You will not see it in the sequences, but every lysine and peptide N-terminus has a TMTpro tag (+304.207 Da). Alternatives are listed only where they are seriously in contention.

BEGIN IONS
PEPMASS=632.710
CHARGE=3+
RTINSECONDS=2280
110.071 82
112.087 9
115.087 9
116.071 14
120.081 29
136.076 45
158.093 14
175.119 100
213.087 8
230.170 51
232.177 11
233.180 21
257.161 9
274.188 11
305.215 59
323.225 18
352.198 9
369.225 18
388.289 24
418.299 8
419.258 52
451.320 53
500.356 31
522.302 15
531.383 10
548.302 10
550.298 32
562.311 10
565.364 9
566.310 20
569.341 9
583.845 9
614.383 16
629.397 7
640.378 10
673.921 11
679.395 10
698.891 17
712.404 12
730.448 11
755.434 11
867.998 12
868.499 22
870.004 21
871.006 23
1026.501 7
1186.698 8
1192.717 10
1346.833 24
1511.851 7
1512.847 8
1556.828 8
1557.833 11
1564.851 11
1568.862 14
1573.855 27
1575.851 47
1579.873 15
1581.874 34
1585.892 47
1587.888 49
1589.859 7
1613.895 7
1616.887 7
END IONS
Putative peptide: NMPSKTELIVR
Match confidence: very strong
Could also be: none found
PTMs: only the fixed ones; Elemental formula: C71[13C]14H148N18[15N]4O23S; Theoretical neutral mass: 1895.1159 Da; Matched intensity: 31%; Bonds covered: 8 of 10; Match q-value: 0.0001; Taxon: Homo sapiens
Matched peaks: imm R-NH3 112.087 | y1-NH3 158.093 | y1 175.119 | y2-NH3 257.161 | y2 274.188 | cleaved tag 305.215 | b1 419.258 | y4 500.356 | a2 522.302 | b2 550.298 | b5++ 583.845 | y5 629.397 | y9++ 673.921 | b7++ 698.891 | y6 730.448 | b8++ 755.434 | y9 1346.833

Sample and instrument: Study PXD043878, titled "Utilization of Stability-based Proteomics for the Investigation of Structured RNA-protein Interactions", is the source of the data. Taxon: Homo sapiens. Recorded for this sample: strain: LNCaP; material: nuclear lysate. The enzyme used for digestion was trypsin. Instrument = Orbitrap Exploris 480; fragmentation = HCD.